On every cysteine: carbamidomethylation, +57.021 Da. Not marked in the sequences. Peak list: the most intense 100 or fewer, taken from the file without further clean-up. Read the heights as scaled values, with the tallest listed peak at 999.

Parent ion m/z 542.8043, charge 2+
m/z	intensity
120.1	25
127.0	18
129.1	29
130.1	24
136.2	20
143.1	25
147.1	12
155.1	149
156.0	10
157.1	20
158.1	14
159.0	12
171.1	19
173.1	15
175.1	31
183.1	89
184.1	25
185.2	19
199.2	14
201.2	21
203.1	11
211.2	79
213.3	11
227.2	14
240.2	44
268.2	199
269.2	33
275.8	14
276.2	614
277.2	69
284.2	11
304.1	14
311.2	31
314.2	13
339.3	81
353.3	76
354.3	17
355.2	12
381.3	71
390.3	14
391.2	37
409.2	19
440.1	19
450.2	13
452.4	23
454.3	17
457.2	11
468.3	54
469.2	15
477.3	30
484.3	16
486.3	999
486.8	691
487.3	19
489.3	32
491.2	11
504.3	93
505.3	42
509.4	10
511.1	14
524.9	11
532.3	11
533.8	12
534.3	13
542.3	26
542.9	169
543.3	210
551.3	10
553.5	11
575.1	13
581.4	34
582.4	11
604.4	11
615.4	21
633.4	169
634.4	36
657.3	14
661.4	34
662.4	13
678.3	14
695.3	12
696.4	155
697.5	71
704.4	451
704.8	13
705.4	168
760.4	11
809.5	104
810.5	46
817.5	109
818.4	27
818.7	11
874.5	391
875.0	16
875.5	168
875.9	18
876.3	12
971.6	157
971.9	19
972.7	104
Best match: IPGIAEIDTR - 0.99
Molecular formula: C47H81N13O16 | Matched intensity: 56% | Backbone bonds with an ion: 9 of 9 | Protein's organism: Nitrosopumilus maritimus | Precursor neutral mass: 1083.594 Da
Annotated peaks:
y(1) 175.1
y(2) 276.2
y(3) 391.2
y(4) 504.3
y(5) 633.4
y(6) 704.4
y(7) 817.5
y(8) 874.5
y(9) 971.6
b(2) 211.2
b(3) 268.2
b(4) 381.3
b(5) 452.4
b(6) 581.4
b(8) 809.5
y(5)-H2O 615.4
a(2) 183.1
a(3) 240.2
a(4) 353.3
y(9)^2+ or y(4)-H2O 486.3
y(4) isotope 505.3
b(6) isotope 582.4
y(5) isotope 634.4
b(8) isotope 810.5
y(7) isotope 818.4

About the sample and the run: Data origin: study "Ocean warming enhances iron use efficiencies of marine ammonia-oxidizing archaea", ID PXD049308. Organism: Nitrosopumilus maritimus SCM1. Recorded for this sample: strain: SCM1; material: whole cells; medium: trace metal clean medium with 1 mM ammonia. Proteolytic enzyme: trypsin. Spectrometer: Orbitrap Fusion. The fragment scans are low resolution (about ±0.5 m/z).